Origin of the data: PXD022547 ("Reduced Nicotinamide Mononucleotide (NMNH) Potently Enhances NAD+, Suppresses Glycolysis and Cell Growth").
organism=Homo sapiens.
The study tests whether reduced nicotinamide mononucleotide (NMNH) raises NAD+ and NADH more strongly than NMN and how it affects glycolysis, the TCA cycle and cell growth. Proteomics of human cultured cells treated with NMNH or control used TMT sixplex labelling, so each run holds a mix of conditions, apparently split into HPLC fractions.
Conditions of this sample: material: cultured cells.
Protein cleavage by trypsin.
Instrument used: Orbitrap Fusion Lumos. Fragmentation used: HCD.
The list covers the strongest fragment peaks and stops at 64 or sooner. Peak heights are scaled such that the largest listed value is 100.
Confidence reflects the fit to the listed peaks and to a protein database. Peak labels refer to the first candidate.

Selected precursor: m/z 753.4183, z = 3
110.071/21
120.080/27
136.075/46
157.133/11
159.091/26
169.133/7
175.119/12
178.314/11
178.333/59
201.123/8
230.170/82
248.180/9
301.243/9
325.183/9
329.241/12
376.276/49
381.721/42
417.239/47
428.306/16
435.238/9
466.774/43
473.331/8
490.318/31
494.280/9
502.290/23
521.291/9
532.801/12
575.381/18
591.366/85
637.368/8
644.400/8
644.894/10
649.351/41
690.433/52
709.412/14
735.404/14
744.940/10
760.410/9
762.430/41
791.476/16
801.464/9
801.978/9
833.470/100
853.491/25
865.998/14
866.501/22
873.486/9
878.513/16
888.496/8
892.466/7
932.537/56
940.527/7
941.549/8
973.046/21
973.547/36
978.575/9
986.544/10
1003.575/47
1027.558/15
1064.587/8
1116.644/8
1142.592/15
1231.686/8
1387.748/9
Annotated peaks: 376.276 y1; 490.318 y2; 591.366 y3; 690.433 y4; 853.491 y5; 940.527 y6; 1027.558 y7; 1142.592 y8; 521.291 b2; 649.351 b3; 762.430 b4; 833.470 b5; 932.537 b6; 1003.575 b7; 1231.686 b9; 986.544 b7-NH3; 1387.748 b11-H2O; 201.123 int(VT); 136.075 Y immonium; 230.170 cleaved tag
Peptide call: (+229.16)-YQQLAVALDSSYVTNK(+229.16) (0.99)
Chemical formula: C96[13C]8H166N22[15N]2O31
Monoisotopic mass: 2257.2360 Da
Mass error: -1.3 ppm
Explained intensity: 51%
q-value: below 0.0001
Source protein: Golgin subfamily A member 2 (GOLGA2, Q08379)
Position in protein: 163-178
Organism: Homo sapiens
Neutral mass: 2257.233 Da
Order not shown by the fragments: Y1-Q2